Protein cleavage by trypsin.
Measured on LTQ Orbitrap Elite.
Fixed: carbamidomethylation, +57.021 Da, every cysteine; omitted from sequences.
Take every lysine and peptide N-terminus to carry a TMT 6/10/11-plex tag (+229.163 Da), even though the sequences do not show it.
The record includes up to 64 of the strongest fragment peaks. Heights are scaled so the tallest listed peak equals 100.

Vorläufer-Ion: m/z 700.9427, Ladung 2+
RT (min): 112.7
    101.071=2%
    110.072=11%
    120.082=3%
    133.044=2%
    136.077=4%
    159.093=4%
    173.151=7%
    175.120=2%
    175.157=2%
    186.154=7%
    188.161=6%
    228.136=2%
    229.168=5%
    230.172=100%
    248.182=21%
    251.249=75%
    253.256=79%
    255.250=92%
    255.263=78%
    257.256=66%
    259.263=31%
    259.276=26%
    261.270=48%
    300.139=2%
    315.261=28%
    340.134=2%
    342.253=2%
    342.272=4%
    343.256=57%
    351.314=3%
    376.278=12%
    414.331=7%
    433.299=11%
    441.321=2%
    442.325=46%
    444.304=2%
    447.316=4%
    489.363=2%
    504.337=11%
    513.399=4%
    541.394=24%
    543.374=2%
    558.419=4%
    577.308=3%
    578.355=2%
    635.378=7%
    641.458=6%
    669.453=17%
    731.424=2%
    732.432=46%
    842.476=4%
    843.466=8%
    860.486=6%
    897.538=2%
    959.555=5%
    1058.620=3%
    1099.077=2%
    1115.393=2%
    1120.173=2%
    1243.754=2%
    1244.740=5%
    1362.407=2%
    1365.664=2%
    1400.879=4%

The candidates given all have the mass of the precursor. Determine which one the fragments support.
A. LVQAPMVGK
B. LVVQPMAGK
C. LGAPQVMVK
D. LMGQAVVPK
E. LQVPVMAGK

B. In terms of matched b and y ions, the counts are 6 for A, 12 for B, 3 for C, 3 for D and 7 for E.

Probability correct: 0.99
Peak assignments:
376.278  y1
433.299  y2
504.337  y3
635.378  y4
732.432  y5
860.486  y6
959.555  y7
1058.620  y8
343.256  b1
442.325  b2
541.394  b3
669.453  b4
843.466  y6-NH3
315.261  a1
414.331  a2
513.399  a3
641.458  a4
1400.879  parent
300.139  int(PMA)
101.071  immonium Q
230.172  cleaved tag